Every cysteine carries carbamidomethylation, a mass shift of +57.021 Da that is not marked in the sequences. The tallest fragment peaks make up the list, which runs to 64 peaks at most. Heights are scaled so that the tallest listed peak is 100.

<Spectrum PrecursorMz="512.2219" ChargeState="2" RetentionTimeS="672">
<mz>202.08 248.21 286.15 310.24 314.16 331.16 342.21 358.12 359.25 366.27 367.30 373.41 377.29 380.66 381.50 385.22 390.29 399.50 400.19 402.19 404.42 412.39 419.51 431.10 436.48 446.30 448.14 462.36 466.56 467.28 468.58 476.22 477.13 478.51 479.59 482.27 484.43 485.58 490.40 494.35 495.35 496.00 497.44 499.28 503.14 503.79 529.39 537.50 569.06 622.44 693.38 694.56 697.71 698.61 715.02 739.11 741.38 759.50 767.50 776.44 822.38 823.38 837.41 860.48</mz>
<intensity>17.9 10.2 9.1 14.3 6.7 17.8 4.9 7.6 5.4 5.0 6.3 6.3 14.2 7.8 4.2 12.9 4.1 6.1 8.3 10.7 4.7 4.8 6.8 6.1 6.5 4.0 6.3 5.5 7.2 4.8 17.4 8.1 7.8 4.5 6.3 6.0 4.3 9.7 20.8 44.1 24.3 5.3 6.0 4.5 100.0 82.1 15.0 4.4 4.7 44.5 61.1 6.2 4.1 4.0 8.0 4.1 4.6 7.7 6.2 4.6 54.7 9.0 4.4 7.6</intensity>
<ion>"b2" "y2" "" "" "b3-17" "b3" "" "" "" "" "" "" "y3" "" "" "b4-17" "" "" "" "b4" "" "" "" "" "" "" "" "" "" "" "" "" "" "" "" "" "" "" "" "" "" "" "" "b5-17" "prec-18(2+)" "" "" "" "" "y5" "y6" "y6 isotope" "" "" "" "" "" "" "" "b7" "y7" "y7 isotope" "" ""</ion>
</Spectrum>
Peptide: SNEANMETK (prob. 0.99)
PTMs: none
Elemental formula: C39H66N12O18S
Calculated mass: 1022.4339 Da
Error: -4.5 ppm
Bond coverage: 5 of 8
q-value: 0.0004
Species: Bacillus subtilis
Observed mass: 1022.429 Da
Order taken from the database: S1-N2, N5-M6, T8-K9

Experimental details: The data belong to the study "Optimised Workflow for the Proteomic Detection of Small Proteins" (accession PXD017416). Source organism: Bacillus subtilis subsp. subtilis str. 168. The enzyme used for digestion was trypsin. The peptide ions were fragmented by CID. Fragment m/z values are accurate only to about 0.5.